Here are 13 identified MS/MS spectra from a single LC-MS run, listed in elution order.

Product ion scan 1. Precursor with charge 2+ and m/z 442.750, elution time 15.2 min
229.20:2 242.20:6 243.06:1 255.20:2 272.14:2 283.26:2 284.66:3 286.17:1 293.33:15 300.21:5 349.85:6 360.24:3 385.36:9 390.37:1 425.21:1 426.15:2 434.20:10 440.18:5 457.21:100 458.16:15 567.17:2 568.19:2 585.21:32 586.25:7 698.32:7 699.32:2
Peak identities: 360.24 -> y3, 457.21 -> y4, 585.21 -> y5, 293.33 -> y5++, 698.32 -> y6, 349.85 -> y6++, 385.36 -> y7++, 300.21 -> b3, 440.18 -> y4-NH3, 458.16 -> y4 M+1, 586.25 -> y5 M+1, 699.32 -> y6 M+1
Potential peptides:
* DAIKPGQR: near certain, 99%
Theoretical neutral mass: 883.4876 Da; From protein: Adenine phosphoribosyltransferase (apt, O34443); Organism: Bacillus subtilis; Neutral mass: 883.485 Da

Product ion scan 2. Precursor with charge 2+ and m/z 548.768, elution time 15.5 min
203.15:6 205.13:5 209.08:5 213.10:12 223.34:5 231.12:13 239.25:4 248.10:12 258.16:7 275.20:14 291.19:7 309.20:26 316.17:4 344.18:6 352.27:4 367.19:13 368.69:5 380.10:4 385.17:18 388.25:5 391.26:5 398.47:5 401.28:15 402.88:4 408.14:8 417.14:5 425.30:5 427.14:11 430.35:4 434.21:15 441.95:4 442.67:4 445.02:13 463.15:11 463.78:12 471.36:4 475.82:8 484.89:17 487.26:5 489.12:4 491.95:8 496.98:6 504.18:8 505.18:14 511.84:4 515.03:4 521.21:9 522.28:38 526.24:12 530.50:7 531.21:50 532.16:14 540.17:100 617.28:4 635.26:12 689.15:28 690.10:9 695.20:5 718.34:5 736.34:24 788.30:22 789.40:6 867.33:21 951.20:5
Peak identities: 526.24 -> y4, 689.15 -> y5, 788.30 -> y6, 463.15 -> y7++, 491.95 -> y8++, 309.20 -> b3, 408.14 -> b4, 291.19 -> b3-H2O, 391.26 -> b4-NH3, 540.17 -> prec-H2O++, 690.10 -> y5 M+1
Potential peptides:
* NGHVYHVDR: near certain, 99%
Theoretical neutral mass: 1095.5210 Da; From protein: Putative ABC transporter substrate-binding lipoprotein YhfQ (yhfQ, C0SP94); Organism: Bacillus subtilis; Neutral mass: 1095.521 Da

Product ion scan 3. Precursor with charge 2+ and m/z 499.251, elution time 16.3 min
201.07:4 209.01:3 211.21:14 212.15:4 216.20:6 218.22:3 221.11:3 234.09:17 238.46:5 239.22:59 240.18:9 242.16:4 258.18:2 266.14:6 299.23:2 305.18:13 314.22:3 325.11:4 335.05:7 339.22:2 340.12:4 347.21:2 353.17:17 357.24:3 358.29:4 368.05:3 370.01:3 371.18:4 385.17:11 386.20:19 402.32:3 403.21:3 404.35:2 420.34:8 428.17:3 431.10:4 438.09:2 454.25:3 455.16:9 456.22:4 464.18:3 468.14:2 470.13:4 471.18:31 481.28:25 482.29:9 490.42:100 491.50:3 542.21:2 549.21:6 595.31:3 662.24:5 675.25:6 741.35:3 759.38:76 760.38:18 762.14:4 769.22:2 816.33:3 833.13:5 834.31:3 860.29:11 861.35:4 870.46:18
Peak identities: 218.22 -> y2, 305.18 -> y3, 420.34 -> y4, 549.21 -> y5, 662.24 -> y6, 759.38 -> y7, 860.29 -> y8, 239.22 -> b2, 201.07 -> y2-NH3, 741.35 -> y7-H2O, 221.11 -> b2-H2O, 675.25 -> b6-H2O, 211.21 -> a2, 490.42 -> prec-H2O++, 760.38 -> y7 M+1, 861.35 -> y8 M+1
Potential peptides:
* HTPIEDSAK: near certain, 99%
Theoretical neutral mass: 996.4876 Da; From protein: Gluconokinase (gntK, P12011); Organism: Bacillus subtilis; Neutral mass: 996.487 Da

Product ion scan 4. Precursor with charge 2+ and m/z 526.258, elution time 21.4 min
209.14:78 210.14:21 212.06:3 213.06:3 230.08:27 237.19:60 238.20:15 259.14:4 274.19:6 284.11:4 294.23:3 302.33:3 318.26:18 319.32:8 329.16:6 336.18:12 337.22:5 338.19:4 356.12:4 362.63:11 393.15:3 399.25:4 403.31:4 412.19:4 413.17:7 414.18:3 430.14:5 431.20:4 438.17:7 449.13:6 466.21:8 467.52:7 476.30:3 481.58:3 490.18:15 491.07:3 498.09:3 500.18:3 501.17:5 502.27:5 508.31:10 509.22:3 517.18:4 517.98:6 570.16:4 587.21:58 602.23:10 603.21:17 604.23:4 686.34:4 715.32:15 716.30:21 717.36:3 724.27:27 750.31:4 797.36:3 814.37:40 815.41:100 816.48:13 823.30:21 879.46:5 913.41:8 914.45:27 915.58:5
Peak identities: 403.31 -> y3, 490.18 -> y4, 603.21 -> y5, 879.46 -> y7, 449.13 -> b4, 284.11 -> b3-H2O, 491.07 -> y4 M+1, 604.23 -> y5 M+1
Potential peptides:
* TAEM(+15.99)ISEVR: very likely, 90%
Theoretical neutral mass: 1050.5016 Da; From protein: 4-hydroxy-tetrahydrodipicolinate reductase (dapB, P42976); Organism: Bacillus subtilis; Neutral mass: 1050.501 Da

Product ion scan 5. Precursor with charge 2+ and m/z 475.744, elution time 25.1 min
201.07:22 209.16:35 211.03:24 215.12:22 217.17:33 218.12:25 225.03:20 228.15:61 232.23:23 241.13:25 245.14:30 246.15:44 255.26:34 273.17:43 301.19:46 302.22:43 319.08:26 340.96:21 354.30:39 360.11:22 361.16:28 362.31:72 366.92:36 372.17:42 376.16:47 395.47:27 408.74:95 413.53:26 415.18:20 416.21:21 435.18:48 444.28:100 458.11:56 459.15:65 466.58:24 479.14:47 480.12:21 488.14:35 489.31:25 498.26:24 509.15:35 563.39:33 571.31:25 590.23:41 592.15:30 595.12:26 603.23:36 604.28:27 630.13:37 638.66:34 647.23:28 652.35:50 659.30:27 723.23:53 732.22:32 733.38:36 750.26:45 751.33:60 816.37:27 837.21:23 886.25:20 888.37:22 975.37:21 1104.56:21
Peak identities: 479.14 -> y4, 592.15 -> y5, 723.23 -> y6, 362.31 -> y6++, 837.21 -> y7, 228.15 -> b2, 733.38 -> b6, 201.07 -> y2-NH3, 211.03 -> b2-NH3, 340.96 -> b3-H2O, 466.58 -> prec-H2O++
Potential peptides:
* LNMIM(+15.99)NAK: very likely, 85%
Theoretical neutral mass: 949.4725 Da; From protein: Biotin synthase (bioB, P53557); Organism: Bacillus subtilis; Neutral mass: 949.473 Da

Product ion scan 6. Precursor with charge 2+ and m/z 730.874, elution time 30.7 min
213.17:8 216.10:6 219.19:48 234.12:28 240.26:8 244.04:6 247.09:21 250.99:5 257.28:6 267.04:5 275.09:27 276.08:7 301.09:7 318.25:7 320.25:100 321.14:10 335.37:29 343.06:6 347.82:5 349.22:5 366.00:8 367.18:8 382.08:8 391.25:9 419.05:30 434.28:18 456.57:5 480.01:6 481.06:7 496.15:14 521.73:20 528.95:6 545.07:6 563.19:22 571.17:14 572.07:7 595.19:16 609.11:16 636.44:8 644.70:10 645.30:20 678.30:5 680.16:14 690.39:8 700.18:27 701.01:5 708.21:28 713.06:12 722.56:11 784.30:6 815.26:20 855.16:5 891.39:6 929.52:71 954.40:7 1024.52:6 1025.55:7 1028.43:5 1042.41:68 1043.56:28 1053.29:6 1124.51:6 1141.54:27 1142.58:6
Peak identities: 234.12 -> y2, 335.37 -> y3, 434.28 -> y4, 563.19 -> y5, 700.18 -> y6, 815.26 -> y7, 929.52 -> y8, 1042.41 -> y9, 521.73 -> y9++, 1141.54 -> y10, 571.17 -> y10++, 644.70 -> y11++, 320.25 -> b3, 419.05 -> b4, 216.10 -> y2-H2O, 318.25 -> y3-NH3, 1024.52 -> y9-H2O, 1025.55 -> y9-NH3, 1124.51 -> y10-NH3, 391.25 -> a4, 701.01 -> y6 M+1, 1043.56 -> y9 M+1, 1142.58 -> y10 M+1
Potential peptides:
* TAFVLNDHEVTSK: near certain, 99%
Theoretical neutral mass: 1459.7307 Da; From protein: Adenine deaminase (adeC, P39761); Organism: Bacillus subtilis; Neutral mass: 1459.733 Da

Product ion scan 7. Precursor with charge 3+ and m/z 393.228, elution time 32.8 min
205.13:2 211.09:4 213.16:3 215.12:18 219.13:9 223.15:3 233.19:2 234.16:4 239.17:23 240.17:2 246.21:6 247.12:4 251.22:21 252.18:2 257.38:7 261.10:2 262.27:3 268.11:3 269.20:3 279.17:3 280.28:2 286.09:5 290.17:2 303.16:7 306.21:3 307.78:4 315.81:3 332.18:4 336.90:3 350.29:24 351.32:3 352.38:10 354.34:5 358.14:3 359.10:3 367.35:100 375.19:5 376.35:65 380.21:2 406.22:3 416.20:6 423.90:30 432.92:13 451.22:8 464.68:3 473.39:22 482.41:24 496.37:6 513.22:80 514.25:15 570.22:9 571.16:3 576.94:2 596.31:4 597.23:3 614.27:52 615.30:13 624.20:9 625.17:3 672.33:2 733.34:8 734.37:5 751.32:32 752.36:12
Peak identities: 303.16 -> y2, 416.20 -> y3, 513.22 -> y4, 614.27 -> y5, 751.32 -> y6, 376.35 -> y6++, 251.22 -> y6+++, 432.92 -> y7++, 482.41 -> y8++, 215.12 -> b2, 733.34 -> y6-H2O, 367.35 -> y6-H2O++, 423.90 -> y7-H2O++, 473.39 -> y8-H2O++, 514.25 -> y4 M+1, 615.30 -> y5 M+1, 752.36 -> y6 M+1
Potential peptides:
* DVVIHTPLQR: near certain, 99%
Theoretical neutral mass: 1176.6615 Da; From protein: L-threonine dehydratase biosynthetic IlvA (ilvA, P37946); Organism: Bacillus subtilis; Neutral mass: 1176.662 Da

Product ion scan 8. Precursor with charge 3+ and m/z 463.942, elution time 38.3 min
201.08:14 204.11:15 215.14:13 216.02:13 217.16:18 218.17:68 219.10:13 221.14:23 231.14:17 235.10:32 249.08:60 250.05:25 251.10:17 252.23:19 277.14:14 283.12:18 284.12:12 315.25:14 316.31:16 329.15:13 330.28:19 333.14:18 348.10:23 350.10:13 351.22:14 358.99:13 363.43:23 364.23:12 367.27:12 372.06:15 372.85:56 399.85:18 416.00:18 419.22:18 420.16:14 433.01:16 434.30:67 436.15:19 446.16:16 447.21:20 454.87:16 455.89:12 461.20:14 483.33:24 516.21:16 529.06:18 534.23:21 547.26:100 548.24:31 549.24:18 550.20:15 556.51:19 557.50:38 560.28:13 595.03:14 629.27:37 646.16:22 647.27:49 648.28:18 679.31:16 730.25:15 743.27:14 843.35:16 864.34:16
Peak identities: 218.17 -> y2, 333.14 -> y3, 434.30 -> y4, 547.26 -> y5, 743.27 -> y7, 372.06 -> y7++, 348.10 -> b3, 461.20 -> b4, 231.14 -> b4++, 560.28 -> b5, 647.27 -> b6, 372.85 -> b7++, 843.35 -> b8, 201.08 -> y2-NH3, 416.00 -> y8++ or y4-H2O, 548.24 -> y5 M+1, 648.28 -> b6 M+1
Potential peptides:
* IPHLVSPVITDAK: near certain, 99%
Theoretical neutral mass: 1388.8028 Da; From protein: DNA translocase SftA (sftA, C0SP86); Organism: Bacillus subtilis; Neutral mass: 1388.804 Da

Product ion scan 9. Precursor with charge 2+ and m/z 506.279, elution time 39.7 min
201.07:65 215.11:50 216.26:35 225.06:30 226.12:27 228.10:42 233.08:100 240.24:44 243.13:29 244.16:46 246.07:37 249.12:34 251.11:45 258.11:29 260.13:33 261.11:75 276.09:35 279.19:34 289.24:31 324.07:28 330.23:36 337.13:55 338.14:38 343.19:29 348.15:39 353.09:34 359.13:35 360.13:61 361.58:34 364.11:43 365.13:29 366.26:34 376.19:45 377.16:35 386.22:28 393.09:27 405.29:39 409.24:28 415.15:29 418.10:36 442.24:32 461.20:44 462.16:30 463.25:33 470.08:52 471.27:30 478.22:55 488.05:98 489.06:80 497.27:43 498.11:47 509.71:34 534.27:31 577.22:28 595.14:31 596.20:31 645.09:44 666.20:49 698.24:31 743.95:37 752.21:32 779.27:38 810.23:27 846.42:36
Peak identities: 233.08 -> y2, 201.07 -> b2, 666.20 -> b6, 779.27 -> b7, 497.27 -> prec-H2O++
Potential peptides:
* AEQSHLLTL: very likely, 90%
Theoretical neutral mass: 1010.5397 Da; From protein: Major intracellular serine protease (isp, P11018); Organism: Bacillus subtilis; Neutral mass: 1010.543 Da

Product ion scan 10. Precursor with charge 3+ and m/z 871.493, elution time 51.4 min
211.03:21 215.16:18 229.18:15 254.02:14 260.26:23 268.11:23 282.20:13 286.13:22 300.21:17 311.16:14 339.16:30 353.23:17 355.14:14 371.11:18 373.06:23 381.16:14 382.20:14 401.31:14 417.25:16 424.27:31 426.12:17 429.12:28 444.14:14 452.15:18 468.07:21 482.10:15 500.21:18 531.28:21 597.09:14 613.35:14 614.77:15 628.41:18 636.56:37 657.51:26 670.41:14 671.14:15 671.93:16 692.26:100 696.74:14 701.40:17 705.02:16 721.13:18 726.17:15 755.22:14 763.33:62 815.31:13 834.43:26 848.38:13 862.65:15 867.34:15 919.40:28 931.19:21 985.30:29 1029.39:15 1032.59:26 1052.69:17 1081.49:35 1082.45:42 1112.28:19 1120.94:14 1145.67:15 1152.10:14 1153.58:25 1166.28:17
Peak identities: 260.26 -> y2, 373.06 -> y3, 531.28 -> y5, 701.40 -> y7, 636.56 -> y12++, 705.02 -> y13++, 1052.69 -> y20++, 1081.49 -> y21++, 1166.28 -> y23++, 282.20 -> b3, 339.16 -> b4, 452.15 -> b5, 985.30 -> b20++, 1120.94 -> b23++, 355.14 -> y3-H2O, 424.27 -> a5
Potential peptides:
* APLGLGSVKPNIGHPLC(+57.02)AEGIASLIK: very likely, 90%
Theoretical neutral mass: 2611.4520 Da; From protein: Polyketide synthase PksL (pksL, Q05470); Organism: Bacillus subtilis; Neutral mass: 2611.457 Da

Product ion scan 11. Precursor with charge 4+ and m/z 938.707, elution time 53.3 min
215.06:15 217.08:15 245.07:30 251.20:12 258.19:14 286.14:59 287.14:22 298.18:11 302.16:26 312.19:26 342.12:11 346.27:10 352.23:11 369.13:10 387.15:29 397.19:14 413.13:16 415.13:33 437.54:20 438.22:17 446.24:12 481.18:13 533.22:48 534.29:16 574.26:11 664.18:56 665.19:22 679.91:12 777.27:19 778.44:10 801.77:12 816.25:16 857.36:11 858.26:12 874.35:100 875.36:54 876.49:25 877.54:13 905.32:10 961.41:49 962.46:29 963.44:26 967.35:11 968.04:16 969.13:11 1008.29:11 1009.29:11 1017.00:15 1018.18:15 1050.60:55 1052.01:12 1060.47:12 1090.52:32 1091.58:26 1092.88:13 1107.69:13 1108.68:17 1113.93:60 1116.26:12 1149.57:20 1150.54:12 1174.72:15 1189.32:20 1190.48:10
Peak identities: 446.24 -> y4, 533.22 -> y5, 664.18 -> y6, 777.27 -> y7, 874.35 -> y8, 961.41 -> y9, 481.18 -> y9++, 1090.52 -> y10, 286.14 -> b3, 415.13 -> b4, 1092.88 -> b19++, 1174.72 -> b20++, 857.36 -> y8-NH3, 387.15 -> a4, 534.29 -> y5 M+1, 665.19 -> y6 M+1, 778.44 -> y7 M+1, 875.36 -> y8 M+1, 962.46 -> y9 M+1, 1091.58 -> y10 M+1
Potential peptides:
* LGDEPVDTYSLESWREHIGYVSQESPLMSGTIR: near certain, 99%
Theoretical neutral mass: 3750.7836 Da; From protein: Multidrug resistance ABC transporter ATP-binding/permease protein BmrA (bmrA, O06967); Organism: Bacillus subtilis; Neutral mass: 3750.799 Da

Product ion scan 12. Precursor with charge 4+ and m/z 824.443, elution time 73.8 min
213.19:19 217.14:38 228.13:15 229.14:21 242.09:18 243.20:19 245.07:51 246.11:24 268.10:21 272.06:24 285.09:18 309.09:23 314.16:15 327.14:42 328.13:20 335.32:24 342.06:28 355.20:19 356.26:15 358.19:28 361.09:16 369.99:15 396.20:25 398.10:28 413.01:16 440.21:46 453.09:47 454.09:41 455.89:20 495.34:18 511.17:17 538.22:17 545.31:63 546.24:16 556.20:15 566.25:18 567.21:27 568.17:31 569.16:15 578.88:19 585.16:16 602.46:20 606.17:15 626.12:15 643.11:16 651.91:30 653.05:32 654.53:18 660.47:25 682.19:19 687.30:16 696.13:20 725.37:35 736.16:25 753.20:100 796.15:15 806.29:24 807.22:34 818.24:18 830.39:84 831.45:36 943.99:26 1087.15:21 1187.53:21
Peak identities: 335.32 -> y3, 545.31 -> y5, 660.47 -> y6, 830.39 -> y8, 1187.53 -> y11, 245.07 -> b2, 358.19 -> b3, 217.14 -> a2, 546.24 -> y5 M+1, 831.45 -> y8 M+1
Potential peptides:
* LMLIQAFLSKPDMYVIDEPFIGLDPISTK: very likely, 90%
Theoretical neutral mass: 3293.7331 Da; From protein: Uncharacterized ABC transporter ATP-binding protein YthP (ythP, O34977); Organism: Bacillus subtilis; Neutral mass: 3293.743 Da

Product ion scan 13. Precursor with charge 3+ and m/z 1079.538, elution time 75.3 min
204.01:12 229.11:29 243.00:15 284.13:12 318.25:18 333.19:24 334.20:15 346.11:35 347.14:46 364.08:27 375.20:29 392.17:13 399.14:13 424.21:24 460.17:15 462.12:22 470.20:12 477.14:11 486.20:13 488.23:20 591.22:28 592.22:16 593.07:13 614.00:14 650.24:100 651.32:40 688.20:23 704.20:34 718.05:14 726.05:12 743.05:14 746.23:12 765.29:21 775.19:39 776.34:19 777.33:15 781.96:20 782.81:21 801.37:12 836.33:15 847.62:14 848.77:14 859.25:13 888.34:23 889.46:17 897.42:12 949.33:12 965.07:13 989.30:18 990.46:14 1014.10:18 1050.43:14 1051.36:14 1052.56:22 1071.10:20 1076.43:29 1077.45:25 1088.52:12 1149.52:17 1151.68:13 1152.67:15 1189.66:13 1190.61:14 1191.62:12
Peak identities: 204.01 -> y2, 424.21 -> y4, 650.24 -> y6, 765.29 -> y7, 836.33 -> y8, 1050.43 -> y10, 1149.52 -> y11, 1014.10 -> y19++, 229.11 -> b3, 392.17 -> b4, 346.11 -> b7++, 375.20 -> b4-NH3, 488.23 -> b5-NH3, 949.33 -> y9 or y26+++, 651.32 -> y6 M+1
Potential peptides:
* GNGYLEGDQYIVTWALGHLVTLADPEGYGK: very likely, 90%
Theoretical neutral mass: 3235.5826 Da; From protein: DNA topoisomerase 3 (topB, P96583); Organism: Bacillus subtilis; Neutral mass: 3235.592 Da

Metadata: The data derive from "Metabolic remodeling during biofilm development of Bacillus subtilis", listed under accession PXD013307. The material is from Bacillus subtilis subsp. subtilis NCIB 3610 = ATCC 6051 = DSM 10. Sample details: strain: NCIB 3610; material: pellicle biofilm cells; time: 32 h. Protein digestion was performed with trypsin. Fragment ions were generated by HCD. Fragment m/z values are accurate only to about 0.5.